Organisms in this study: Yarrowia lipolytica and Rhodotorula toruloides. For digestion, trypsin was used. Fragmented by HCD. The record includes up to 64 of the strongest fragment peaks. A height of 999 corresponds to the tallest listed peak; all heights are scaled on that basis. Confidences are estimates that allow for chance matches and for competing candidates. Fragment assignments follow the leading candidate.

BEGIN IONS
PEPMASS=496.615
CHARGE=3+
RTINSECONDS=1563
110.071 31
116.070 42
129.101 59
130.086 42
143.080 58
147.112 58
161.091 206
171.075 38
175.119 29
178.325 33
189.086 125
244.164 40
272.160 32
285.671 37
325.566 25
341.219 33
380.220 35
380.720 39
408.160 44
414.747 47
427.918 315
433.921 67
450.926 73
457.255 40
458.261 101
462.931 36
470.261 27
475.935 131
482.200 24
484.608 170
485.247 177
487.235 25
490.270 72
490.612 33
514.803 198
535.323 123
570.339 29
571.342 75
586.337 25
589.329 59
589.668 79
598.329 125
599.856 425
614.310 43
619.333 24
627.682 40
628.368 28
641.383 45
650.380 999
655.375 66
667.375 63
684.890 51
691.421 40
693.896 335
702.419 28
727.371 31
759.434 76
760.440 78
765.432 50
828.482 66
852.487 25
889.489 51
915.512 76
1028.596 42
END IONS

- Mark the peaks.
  {"y1": 147.11, "y2": 244.16, "y3": 341.22, "y5": 535.32, "y6": 691.42, "y7": 828.48, "y7++": 414.75, "y8": 915.51, "y8++": 458.26, "y9": 1028.60, "y9++": 514.80, "y10++": 571.34, "y11++": 599.86, "y12++": 650.38, "y12+++": 433.92, "y13++": 693.90, "y13+++": 462.93, "b2": 189.09, "y1-H2O": 129.10, "y1-NH3": 130.09, "y13-H2O++": 684.89, "b2-H2O": 171.08, "a2": 161.09, "prec-H2O+++": 490.61, "internal TGI": 272.16, "H immonium": 110.07}

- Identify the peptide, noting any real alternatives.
  TSTGILSHRPPPPK
Conf.: very strong